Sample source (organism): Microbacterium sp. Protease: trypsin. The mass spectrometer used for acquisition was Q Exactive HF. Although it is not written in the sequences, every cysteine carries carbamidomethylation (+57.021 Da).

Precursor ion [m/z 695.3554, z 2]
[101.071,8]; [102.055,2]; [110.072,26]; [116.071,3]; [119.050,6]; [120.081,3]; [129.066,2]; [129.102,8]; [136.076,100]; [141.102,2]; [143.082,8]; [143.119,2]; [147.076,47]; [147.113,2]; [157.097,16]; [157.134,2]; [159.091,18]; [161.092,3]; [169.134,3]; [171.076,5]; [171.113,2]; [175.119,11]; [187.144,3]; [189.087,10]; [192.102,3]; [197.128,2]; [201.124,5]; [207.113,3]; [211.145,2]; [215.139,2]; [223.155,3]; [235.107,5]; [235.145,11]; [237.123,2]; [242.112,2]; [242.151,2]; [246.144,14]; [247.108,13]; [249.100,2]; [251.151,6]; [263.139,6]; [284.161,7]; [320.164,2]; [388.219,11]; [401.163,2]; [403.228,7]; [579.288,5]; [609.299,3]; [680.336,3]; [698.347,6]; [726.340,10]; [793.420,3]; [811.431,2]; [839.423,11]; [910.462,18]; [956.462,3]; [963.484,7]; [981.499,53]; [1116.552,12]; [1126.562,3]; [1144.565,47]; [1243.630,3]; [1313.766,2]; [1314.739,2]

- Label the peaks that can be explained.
  y2 +GA at 147.076, y3 +V at 246.144, b2 +ST at 189.087, b7 at 726.340, b8 +L at 839.423, b9 +A at 910.462, b10 +A at 981.499, b11 +Y at 1144.565, b12 +V at 1243.630, y2-H2O at 129.066, b2-H2O at 171.076, b3-H2O at 284.161, b10-H2O at 963.484, b11-H2O at 1126.562, a2 at 161.092, a7 at 698.347, a8 at 811.431, internal VG-CO at 129.102, internal AA at 143.082, internal VG at 157.097, internal TL-CO at 187.144, internal TL-H2O at 197.128, internal AY-CO at 207.113, internal TL at 215.139, internal HL-CO at 223.155, internal AY at 235.107, internal YV-CO at 235.145, internal HL at 251.151, internal YV at 263.139, imm E at 102.055, imm H at 110.072, imm Y at 136.076

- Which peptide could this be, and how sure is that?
  STLTGEHLAAYVGA, secure, 98%

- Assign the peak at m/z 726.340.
  It is b7 at m/z 726.340: the first 7 residues (STLTGEH), charge 1+.